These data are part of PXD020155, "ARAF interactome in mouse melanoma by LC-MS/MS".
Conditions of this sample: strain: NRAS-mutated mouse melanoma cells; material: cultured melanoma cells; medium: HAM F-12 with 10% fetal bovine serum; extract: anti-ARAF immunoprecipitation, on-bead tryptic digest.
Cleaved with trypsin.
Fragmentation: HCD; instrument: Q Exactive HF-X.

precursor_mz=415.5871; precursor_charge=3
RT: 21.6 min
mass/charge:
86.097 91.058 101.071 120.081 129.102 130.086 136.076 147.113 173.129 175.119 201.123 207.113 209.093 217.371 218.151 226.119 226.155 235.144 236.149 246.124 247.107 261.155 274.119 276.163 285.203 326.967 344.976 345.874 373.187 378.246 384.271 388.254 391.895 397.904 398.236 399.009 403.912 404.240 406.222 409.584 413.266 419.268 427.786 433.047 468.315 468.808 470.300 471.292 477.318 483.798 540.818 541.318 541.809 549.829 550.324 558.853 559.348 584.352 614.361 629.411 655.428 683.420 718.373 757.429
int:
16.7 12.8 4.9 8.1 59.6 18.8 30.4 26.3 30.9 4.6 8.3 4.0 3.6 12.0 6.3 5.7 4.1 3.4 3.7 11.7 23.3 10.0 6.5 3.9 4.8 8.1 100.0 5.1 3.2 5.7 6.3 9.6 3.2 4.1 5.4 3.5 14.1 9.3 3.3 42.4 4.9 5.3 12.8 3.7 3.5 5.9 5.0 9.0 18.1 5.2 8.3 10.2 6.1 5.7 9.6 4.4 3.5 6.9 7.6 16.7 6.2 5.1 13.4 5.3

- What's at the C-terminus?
  Lysine, symbol K.

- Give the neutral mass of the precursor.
  With 1.00728 as the proton mass, (m/z − 1.00728) × 3 = 1243.739 Da.

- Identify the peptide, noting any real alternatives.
  1. QYVVRKPLNK (prob. 99%)

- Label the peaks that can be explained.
  129.10 is y1-18, 409.58 is p-18^3, 136.08 is imm(Y), 147.11 is y1, 130.09 is y1-17, 477.32 is y8^2, 86.10 is imm(L/I), 427.79 is y7^2, 541.32 is b9-17^2, 261.16 is y2, 550.32 is y9-17^2, 471.29 is y4, 540.82 is b9-18^2, 274.12 is b2-18, 384.27 is internal VRK, 468.81 is y8-17^2, 378.25 is y6^2, 549.83 is b9^2, 419.27 is y7-17^2, 757.43 is b6-17, 483.80 is b8-18^2, 101.07 is a1, 558.85 is y9^2, 236.15 is y4^2, 373.19 is b3-18

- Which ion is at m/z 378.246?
  At m/z 378.246 the ion is y6^2, which denotes the last 6 residues (RKPLNK), charge 2+.

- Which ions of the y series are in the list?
  y1, y2, y4, y6, y7, y8 and y9.

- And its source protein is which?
  Small ribosomal subunit protein eS6 (Rps6, P62754), residues 155 to 164.